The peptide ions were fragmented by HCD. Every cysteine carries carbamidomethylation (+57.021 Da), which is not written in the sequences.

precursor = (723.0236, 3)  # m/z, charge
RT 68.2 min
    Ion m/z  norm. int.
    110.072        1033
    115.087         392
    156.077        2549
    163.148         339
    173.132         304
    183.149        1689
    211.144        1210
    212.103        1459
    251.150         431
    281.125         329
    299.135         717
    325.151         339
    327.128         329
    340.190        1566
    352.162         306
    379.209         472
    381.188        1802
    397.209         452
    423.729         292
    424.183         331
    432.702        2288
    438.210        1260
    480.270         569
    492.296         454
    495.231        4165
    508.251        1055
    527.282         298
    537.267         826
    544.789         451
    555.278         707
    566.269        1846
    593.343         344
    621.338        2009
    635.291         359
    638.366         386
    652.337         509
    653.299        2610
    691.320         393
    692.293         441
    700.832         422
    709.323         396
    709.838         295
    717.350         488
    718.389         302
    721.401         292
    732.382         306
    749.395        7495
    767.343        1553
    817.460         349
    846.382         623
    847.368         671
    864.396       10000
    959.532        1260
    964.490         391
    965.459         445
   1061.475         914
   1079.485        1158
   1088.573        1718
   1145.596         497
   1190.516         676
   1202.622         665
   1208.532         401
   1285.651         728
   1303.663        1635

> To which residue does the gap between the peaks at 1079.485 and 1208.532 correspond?
Delta = 129.047; match: glutamate (E) (residue mass 129.043).

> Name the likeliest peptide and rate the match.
{"GAELHLQPLEGGTPNSAGGPGAH": "confident"}

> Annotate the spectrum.
ion	m/z
H immonium	110.072
y1	156.077
internal PL-CO	183.149
internal PL	211.144
internal PN	212.103
internal LH	251.150
internal PNS-H2O	281.125
internal PNS	299.135
internal PLE	340.190
internal HLQ	379.209
y4	381.188
internal PLEG	397.209
b8++	423.729
y10++	432.702
y5	438.210
b9++	480.270
internal LHLQ	492.296
y6	495.231
b5	508.251
b10++	544.789
internal PLEGGT	555.278
y7	566.269
a6	593.343
b6	621.338
y8-H2O	635.291
b13++	652.337
y8	653.299
y16-H2O++	700.832
y16++	709.838
p-NH3+++	717.350
a7	721.401
b7	749.395
y9	767.343
y10-H2O	846.382
y10-NH3	847.368
y10	864.396
b9	959.532
y13-H2O	1061.475
y13	1079.485
b10	1088.573
b11	1145.596
y14-H2O	1190.516
b12	1202.622
y14	1208.532
b13-H2O	1285.651
b13	1303.663

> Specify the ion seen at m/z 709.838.
The peak at m/z 709.838 comes from y16++, that is, the last 16 residues (PLEGGTPNSAGGPGAH), charge 2+.

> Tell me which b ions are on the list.
b5, b6, b7, b8, b9, b10, b11, b12 and b13.

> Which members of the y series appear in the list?
y1, y4, y5, y6, y7, y8, y9, y10, y13, y14 and y16.